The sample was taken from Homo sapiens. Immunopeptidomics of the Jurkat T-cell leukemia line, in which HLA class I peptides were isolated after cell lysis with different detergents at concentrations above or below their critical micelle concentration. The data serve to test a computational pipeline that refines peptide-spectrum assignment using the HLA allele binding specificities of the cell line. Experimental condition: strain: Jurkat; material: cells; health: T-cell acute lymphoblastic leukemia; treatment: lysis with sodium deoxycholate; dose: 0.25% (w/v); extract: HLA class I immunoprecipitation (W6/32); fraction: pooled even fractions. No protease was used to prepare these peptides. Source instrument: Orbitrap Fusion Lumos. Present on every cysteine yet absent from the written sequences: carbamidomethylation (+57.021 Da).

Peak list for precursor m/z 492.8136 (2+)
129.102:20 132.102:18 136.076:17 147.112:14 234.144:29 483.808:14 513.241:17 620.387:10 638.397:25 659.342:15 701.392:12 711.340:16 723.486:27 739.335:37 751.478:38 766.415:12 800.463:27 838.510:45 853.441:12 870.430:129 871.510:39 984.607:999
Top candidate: RLPLGTLSK
How sure: 0.90
Mods: none
Chemical formula: C44H81N13O12
Matched intensity: 14%
Cleavages seen: 3 of 8
Taxon: Homo sapiens
Precursor neutral mass: 983.613 Da
Order not shown by the fragments: R1-T6
Fragment ions: y1-H2O 129.10, y1 147.11, y2 234.14, precursor-H2O^2 483.81, b6-H2O 620.39, b6 638.40, a7 723.49, b7 751.48, b8 838.51